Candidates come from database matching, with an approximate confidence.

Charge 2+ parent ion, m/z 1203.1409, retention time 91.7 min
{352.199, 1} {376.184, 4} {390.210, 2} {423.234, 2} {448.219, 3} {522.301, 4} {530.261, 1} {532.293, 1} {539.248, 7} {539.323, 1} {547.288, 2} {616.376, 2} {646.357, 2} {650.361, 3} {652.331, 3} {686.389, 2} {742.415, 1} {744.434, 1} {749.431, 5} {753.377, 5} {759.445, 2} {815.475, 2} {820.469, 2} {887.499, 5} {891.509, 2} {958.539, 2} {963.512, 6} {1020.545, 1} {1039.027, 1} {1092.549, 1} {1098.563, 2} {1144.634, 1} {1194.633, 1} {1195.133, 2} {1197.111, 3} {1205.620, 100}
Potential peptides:
* VVSNFVLQALQNEPITIYGS[Formyl]GK - 0.85
* another sequence or form - 0.15
PTMs: formylation on S20
Calculated monoisotopic mass: 2404.2638 Da
Precursor mass error: +1.4 ppm
Cleavages seen: 11 of 21
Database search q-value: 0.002
Ion assignments: 376.184 = y4+; 448.219 = int. VSNF; 530.261 = b5-NH3+; 539.248 = y5+; 547.288 = b5+; 646.357 = b6+; 652.331 = y6+; 742.415 = b7-NH3+; 753.377 = y7+; 759.445 = b7+; 887.499 = b8+; 958.539 = b9+; 963.512 = y9+; 1092.549 = y10+; 1194.633 = parent-NH3++; 1195.133 = parent-NH3++ iso1

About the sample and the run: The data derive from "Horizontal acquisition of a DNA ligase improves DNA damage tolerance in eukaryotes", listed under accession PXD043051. The analysed material came from Adineta vaga. Sample conditions: material: whole animal soluble protein extract. Digested with trypsin. Acquisition was done on timsTOF Pro.